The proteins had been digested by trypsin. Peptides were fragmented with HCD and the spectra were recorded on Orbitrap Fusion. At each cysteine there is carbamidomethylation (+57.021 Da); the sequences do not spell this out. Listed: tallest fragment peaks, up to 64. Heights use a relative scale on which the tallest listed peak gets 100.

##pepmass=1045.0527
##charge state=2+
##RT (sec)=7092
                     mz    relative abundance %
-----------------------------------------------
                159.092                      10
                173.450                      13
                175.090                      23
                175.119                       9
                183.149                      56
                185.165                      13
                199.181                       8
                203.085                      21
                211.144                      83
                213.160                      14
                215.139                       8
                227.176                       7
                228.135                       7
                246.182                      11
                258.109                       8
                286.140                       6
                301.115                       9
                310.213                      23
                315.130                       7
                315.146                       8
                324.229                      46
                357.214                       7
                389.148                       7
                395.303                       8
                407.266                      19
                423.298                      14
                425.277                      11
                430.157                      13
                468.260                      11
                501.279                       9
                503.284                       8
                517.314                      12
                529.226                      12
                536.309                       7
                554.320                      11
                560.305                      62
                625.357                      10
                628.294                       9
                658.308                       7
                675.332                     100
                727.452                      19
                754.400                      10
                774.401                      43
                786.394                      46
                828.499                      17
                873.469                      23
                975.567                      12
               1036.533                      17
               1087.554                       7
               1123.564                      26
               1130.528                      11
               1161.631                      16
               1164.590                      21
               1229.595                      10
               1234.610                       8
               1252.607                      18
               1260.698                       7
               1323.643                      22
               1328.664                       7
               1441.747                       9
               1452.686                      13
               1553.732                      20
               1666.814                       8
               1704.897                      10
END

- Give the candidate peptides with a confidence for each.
  VLPLLTEAESYVVN(deam)GQEVK
ID confidence: 99%

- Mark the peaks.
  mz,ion
246.182,y2
503.284,y4
560.305,y5
675.332,y6
774.401,y7
873.469,y8
1036.533,y9
1123.564,y10
1252.607,y11
1323.643,y12
1452.686,y13
1553.732,y14
1666.814,y15
213.160,b2
310.213,b3
423.298,b4
357.214,y3-H2O
658.308,y6-NH3
185.165,a2
395.303,a4
183.149,LP-CO internal
199.181,LL-CO internal
211.144,LP internal
215.139,LT internal
227.176,LL internal
258.109,QE internal
301.115,N(deam)GQ internal
315.130,GQE internal
324.229,LPL internal
425.277,PLLT internal
430.157,N(deam)GQE internal
554.320,PLLTE internal
625.357,PLLTEA internal